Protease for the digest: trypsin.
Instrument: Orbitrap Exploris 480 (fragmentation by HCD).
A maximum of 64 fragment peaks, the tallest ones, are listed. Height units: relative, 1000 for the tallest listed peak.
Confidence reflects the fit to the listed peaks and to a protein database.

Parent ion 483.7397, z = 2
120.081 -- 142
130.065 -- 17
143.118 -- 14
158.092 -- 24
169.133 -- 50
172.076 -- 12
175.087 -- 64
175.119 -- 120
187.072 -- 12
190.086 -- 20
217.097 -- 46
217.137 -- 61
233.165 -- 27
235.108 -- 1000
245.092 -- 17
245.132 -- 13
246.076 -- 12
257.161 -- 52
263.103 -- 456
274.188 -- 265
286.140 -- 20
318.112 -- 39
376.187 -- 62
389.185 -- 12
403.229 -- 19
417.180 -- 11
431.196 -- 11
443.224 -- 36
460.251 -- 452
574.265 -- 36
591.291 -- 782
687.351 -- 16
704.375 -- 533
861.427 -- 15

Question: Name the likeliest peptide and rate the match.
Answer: DFLMGEVR
Probability correct: 99%
Alternatives: none

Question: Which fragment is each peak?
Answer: 120.081: F immonium | 158.092: y1-NH3 | 175.119: y1 | 187.072: int GE | 217.137: int LM-CO | 235.108: a2 | 245.092: b2-H2O | 245.132: int LM | 257.161: y2-NH3 | 263.103: b2 | 274.188: y2 | 286.140: int GEV | 318.112: int MGE | 376.187: b3 | 403.229: y3 | 417.180: int MGEV | 431.196: int LMGE | 443.224: y4-NH3 | 460.251: y4 | 574.265: y5-NH3 | 591.291: y5 | 687.351: y6-NH3 | 704.375: y6

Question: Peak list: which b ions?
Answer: b2 and b3.